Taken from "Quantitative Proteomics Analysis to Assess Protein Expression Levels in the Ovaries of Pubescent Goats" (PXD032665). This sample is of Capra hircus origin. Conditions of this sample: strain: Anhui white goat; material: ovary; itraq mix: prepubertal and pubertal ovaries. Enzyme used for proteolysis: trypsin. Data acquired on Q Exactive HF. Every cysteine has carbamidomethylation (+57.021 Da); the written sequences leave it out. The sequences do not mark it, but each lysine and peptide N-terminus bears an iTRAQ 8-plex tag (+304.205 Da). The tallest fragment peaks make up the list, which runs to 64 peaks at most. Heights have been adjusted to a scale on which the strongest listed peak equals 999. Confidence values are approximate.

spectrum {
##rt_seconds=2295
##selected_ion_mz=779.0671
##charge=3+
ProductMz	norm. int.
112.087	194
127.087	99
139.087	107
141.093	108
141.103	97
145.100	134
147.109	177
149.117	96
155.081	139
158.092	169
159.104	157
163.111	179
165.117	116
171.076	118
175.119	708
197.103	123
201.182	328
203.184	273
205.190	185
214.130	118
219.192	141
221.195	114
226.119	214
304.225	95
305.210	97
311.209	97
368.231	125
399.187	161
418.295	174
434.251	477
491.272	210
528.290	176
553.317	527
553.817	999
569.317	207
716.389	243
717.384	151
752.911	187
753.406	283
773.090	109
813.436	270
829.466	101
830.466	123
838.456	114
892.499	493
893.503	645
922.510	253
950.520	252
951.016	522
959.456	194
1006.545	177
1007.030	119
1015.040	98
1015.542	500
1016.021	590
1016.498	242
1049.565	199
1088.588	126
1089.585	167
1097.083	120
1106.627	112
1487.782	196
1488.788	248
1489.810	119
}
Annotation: 175.119 = y1 +R, 716.389 = y5, 813.436 = y6 +P, 569.317 = y9^2+ +APR, 959.456 = y15^2+, 418.295 = b1 +L, 158.092 = y1-17, 1049.565 = y8-17, 112.087 = immonium R-17, 305.210 = tag ion
Hits: {"LSCFQEEAPRPHYQLR": 0.90}
Calculated mass: 2334.1846 Da | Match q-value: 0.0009 | Order taken from the database: S2-E7, A8-R10, H12-L15